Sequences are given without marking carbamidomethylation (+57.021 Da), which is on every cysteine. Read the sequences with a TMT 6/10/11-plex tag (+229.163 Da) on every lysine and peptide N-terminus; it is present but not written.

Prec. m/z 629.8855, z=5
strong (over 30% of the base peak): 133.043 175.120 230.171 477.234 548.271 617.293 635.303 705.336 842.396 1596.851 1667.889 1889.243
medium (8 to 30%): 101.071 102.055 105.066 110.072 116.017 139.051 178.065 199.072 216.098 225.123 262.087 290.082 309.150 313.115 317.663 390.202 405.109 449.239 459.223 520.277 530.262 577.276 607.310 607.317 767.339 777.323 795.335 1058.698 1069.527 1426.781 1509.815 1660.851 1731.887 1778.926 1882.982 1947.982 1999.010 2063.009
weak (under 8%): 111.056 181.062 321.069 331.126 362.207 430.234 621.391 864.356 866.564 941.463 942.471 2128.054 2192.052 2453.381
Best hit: CSASCCEDSQASM(ox)KQVHQCIER
Certainty: confident, 99%
Runners-up: nothing close
Modifications: oxidation on M13
Monoisotopic mass: 3144.3921 Da
Precursor error: -0.3 ppm
Intensity explained: 79%
Cleavages seen: 14 of 21
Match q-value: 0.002
Taxon: Homo sapiens
Precursor neutral mass: 3144.391 Da
Order not fixed by the main ion series: C6-Q10, S12-M13, C19-E21
What each peak is:
| m/z | ion |
|---|---|
| 101.071 | immonium Q |
| 102.055 | immonium E |
| 110.072 | immonium H |
| 133.043 | immonium C(cam) |
| 175.120 | y1 |
| 216.098 | internal SQ |
| 230.171 | cleaved tag |
| 262.087 | internal CE-CO |
| 290.082 | internal CE |
| 313.115 | internal DSQ-H2O |
| 321.069 | internal CC |
| 331.126 | internal DSQ |
| 362.207 | a1 |
| 390.202 | b1 |
| 405.109 | internal CED |
| 449.239 | a2 |
| 459.223 | b2-H2O |
| 477.234 | b2 |
| 520.277 | a3 |
| 530.262 | b3-H2O |
| 548.271 | b3 |
| 577.276 | y4 |
| 607.310 | a4 |
| 617.293 | b4-H2O |
| 635.303 | b4 |
| 705.336 | y5 |
| 767.339 | a5 |
| 777.323 | b5-H2O |
| 795.335 | b5 |
| 842.396 | y6 |
| 941.463 | y7 |
| 942.471 | y7+i |
| 1069.527 | y8 |
| 1426.781 | y9 |
| 1509.815 | y10-CH4SO |
| 1596.851 | y11-CH4SO |
| 1660.851 | y11 |
| 1667.889 | y12-CH4SO |
| 1731.887 | y12 |
| 1882.982 | y14-CH4SO |

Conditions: The origin of the sample is Homo sapiens. The sample: strain: iPSC line with NKX2-1 GFP and SFTPC tdTomato reporters; material: iPSC-derived alveolar epithelial type 2 cells; genotype: doxycycline-inducible KRAS G12D in AAVS1; extract: whole proteome; tmt mix: doxycycline vs vehicle. Proteolysis was carried out with trypsin. What were the spectra measured on? Q Exactive HF-X. Where isotope peaks gave a fragment's charge, it was converted to its singly charged m/z.